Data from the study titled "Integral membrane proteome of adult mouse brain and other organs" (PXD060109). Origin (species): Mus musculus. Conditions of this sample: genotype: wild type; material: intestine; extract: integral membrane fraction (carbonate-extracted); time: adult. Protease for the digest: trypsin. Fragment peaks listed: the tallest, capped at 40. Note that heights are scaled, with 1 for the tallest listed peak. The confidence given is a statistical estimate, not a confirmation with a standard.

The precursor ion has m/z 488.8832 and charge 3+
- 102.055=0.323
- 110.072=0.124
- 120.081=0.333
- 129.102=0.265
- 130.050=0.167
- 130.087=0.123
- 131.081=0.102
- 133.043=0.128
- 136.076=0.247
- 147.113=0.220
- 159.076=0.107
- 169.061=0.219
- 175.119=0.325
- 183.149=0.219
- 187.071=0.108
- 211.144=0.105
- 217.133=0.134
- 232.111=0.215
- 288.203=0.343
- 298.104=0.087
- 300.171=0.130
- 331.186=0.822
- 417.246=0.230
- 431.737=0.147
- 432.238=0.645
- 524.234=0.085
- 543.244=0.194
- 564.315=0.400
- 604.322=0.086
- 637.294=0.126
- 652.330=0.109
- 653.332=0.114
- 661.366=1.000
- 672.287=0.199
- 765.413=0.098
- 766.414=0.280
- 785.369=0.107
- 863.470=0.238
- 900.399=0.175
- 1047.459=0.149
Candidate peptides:
1. ASC[Carbamidomethyl]VFDIEAC[Carbamidomethyl]HR (99%)
Mods: carbamidomethylation on C3 and carbamidomethylation on C10
Formula: C60H93N19O20S2
Intensity explained: 25%
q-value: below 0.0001
Protein match: PDZ domain-containing protein 8 (Pdzd8, B9EJ80)
Position in protein: 691-702
Order not fixed by the main ion series: A1-S2, C3-V4, A9-H11
What each peak is: 102.055 (Imm-E), 110.072 (Imm-H), 120.081 (Imm-F), 131.081 (a2), 133.043 (Imm-C(cam)), 159.076 (b2), 175.119 (y1), 524.234 (y8++), 543.244 (y4), 672.287 (y5), 785.369 (y6), 900.399 (y7), 1047.459 (y8)